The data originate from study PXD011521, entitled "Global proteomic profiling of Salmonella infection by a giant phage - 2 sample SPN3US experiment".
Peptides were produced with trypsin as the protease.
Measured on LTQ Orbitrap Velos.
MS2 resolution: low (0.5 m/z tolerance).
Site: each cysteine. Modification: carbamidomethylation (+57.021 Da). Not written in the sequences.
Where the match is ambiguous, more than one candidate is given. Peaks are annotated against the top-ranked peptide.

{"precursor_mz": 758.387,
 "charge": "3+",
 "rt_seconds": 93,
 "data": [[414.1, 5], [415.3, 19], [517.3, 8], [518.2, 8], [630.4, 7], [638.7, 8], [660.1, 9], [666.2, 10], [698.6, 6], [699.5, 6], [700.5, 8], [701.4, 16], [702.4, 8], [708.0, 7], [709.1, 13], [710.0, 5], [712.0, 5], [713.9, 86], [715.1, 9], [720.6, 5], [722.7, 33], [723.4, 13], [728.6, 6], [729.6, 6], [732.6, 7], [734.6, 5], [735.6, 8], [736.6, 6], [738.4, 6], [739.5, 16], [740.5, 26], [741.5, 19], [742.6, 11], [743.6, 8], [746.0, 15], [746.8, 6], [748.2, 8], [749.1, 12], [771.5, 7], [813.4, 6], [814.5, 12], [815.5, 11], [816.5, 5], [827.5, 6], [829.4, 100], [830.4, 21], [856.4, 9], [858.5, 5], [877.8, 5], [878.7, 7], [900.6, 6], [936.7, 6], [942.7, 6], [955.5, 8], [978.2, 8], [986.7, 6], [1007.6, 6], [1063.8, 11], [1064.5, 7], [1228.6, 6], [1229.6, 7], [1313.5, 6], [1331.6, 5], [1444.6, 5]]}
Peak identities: -
Candidates, best first: unassigned